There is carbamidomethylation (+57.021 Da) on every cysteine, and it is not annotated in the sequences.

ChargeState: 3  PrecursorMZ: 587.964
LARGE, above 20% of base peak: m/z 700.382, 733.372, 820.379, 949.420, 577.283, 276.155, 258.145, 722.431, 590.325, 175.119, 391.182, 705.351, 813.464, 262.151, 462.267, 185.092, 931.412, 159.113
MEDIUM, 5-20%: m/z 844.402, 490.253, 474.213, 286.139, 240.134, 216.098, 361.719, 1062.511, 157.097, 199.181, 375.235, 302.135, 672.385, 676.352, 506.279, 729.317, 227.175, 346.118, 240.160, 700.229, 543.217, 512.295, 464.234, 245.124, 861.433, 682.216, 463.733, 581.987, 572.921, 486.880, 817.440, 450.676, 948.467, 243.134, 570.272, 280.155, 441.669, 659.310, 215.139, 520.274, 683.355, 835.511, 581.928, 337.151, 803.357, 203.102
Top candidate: KNCAILIEN(deam)DQSISR
Certainty: almost certain, 99%
Lower-ranked matches: none
Elemental formula: C72H124N22O27S; Matched intensity: 41%; Organism: Homo sapiens; Precursor neutral mass: 1760.870 Da
Explained peaks: y1 (175.119), y2-NH3 (245.124), y2 (262.151), internal NCA (346.118), y3 (375.235), y4 (462.267), b4 (474.213), b5-NH3 (570.272), y5 (590.325), a6 (672.385), b6-NH3 (683.355), b6 (700.382), y6 (705.351), y7-NH3 (803.357), b7 (813.464), y7 (820.379), y8-H2O (931.412), y8 (949.420), y9 (1062.511)

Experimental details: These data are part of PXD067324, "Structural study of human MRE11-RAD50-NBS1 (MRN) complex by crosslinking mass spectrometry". The sample under study is from Homo sapiens. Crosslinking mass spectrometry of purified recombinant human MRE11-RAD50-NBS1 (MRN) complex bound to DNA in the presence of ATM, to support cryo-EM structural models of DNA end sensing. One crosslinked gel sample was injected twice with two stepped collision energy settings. Recorded for this sample: material: purified recombinant MRN complex with ATM and DNA; strain: Expi293F (expression host); treatment: BS3 crosslinking with 80 bp dsDNA, ATP and ATM; extract: in-gel trypsin digest. The protein sample was treated with trypsin for digestion. Acquisition instrument: Orbitrap Exploris 480. Peaks come from MaxQuant's processed lists, in which most multiply charged fragments are given as 1+.